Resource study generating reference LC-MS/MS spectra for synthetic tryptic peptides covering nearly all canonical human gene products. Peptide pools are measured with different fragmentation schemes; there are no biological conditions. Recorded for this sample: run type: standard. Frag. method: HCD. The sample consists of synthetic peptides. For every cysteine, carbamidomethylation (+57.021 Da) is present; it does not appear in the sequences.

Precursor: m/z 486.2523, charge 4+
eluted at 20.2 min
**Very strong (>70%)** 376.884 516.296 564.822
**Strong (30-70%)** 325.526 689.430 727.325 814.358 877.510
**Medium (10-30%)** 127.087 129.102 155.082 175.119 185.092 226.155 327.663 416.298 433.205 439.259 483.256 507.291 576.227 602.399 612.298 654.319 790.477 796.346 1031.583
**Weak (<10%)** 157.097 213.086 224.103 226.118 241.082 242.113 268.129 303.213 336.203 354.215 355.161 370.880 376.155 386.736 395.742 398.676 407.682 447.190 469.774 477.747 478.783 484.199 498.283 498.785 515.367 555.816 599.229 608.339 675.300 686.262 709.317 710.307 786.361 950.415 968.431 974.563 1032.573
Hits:
* KPQEEDSPGPSTSSVLKR - 99%
Monoisotopic mass: 1940.9803 Da; Precursor error: -0.1 ppm; Residues whose order the peaks leave open: K1-P2
Fragment annotation: 516.296: y10++, 564.822: y11++, 376.884: y11+++, 814.358: b7+, 727.325: b6+, 325.526: y9+++, 877.510: y8+, 689.430: y6+, 790.477: y7+, 796.346: b7-H2O+, 439.259: y8++, 416.298: y3+, 155.082: internal PG, 602.399: y5+, 226.155: b2+, 175.119: y1+, 612.298: b5+, 127.087: internal PG-CO, 507.291: y10-H2O++, 185.092: internal SP, 483.256: b4+, 1031.583: y10+, 303.213: y2+, 515.367: y4+, 395.742: y7++, 709.317: b6-H2O+, 355.161: b6-H2O++, 407.682: b7++, 157.097: internal SP-CO, 599.229: internal PQEED, 354.215: b3+, 226.118: internal PQ, 968.431: b9+, 974.563: y9+, 608.339: y12++, 242.113: internal SPG, 336.203: b3-H2O+, 686.262: internal PQEEDS, 478.783: y9-H2O++, 555.816: y11-H2O++, 386.736: y7-H2O++, 398.676: b7-H2O++, 786.361: a7+, 950.415: b9-H2O+, 224.103: internal SPG-H2O